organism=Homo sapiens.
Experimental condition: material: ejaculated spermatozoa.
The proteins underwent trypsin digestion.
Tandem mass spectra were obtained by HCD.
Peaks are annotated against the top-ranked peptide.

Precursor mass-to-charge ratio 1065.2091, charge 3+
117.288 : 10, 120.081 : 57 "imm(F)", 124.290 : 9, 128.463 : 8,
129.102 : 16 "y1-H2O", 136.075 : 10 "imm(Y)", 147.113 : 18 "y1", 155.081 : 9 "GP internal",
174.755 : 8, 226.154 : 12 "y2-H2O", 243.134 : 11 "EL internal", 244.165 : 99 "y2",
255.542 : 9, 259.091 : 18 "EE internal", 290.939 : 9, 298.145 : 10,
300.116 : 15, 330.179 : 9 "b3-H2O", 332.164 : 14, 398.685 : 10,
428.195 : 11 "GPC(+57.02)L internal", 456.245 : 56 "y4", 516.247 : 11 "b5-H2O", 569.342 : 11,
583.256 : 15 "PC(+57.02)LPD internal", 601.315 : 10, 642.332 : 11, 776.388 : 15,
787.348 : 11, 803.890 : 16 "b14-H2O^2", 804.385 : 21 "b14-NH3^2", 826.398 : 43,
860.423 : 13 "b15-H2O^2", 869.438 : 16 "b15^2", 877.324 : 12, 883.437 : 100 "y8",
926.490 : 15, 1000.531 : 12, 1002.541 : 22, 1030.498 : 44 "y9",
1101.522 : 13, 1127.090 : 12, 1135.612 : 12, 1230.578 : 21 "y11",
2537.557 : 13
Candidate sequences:
1) LSFADYELAVREETLLLEAFGPC(+57.02)LPDPK - 90%
Modified residues: carbamidomethylation on C23
Precursor mass error: +0.1 ppm
Share of listed intensity explained: 65%
Bond coverage: 7 of 27
Neutral mass: 3192.605 Da